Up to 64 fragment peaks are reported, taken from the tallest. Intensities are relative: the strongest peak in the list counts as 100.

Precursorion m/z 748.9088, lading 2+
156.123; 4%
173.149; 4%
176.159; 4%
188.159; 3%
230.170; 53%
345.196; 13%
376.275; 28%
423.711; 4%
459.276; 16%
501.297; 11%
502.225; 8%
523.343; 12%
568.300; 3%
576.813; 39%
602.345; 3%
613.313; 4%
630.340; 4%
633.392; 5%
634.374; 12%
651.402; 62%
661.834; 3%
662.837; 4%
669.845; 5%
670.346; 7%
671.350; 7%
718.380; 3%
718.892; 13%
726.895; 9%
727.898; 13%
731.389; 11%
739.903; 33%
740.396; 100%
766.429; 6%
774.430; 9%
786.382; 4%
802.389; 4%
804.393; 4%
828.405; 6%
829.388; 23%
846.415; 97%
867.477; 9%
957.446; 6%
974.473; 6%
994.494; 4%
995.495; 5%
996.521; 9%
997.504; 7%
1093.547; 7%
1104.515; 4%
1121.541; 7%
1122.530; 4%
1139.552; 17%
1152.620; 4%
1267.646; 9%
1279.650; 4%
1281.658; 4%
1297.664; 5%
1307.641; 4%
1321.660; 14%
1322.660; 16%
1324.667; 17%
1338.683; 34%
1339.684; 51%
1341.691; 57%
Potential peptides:
* (+229.16)-DRETDQFK(+229.16), near certain
Modifications: a TMT 6/10/11-plex tag on the N-terminus and a TMT 6/10/11-plex tag on K8
Error: -0.4 ppm
Intensity explained: 62%
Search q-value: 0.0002
Observed mass: 1495.803 Da
Order not fixed by the main ion series: none
Peak identities:
mz,ion
230.170,intact tag
345.196,b1
376.275,y1
423.711,b5++
501.297,b2
502.225,int RETD
523.343,y2
568.300,y7-NH3++
576.813,y7++
602.345,a3
613.313,b3-NH3
630.340,b3
633.392,y3-H2O
634.374,y3-NH3
651.402,y3
731.389,b4
739.903,parent-H2O++
740.396,parent-NH3++
766.429,y4
828.405,b5-H2O
829.388,b5-NH3
846.415,b5
867.477,y5
957.446,b6-NH3
974.473,b6
996.521,y6
1093.547,a7
1104.515,b7-NH3
1121.541,b7
1152.620,y7

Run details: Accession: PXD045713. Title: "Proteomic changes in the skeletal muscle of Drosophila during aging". Organism of origin: Drosophila melanogaster. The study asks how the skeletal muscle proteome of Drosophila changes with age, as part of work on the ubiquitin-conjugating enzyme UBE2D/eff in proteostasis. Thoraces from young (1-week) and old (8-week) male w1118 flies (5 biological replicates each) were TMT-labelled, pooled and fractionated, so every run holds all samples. Conditions of this sample: run type: fraction series; strain: w1118; material: thorax (skeletal muscle), male; mixed conditions: age 1 week and 8 weeks; fraction: 1. Digestion of the proteins employed trypsin. Precursors were fragmented using HCD; instrument: Orbitrap Fusion.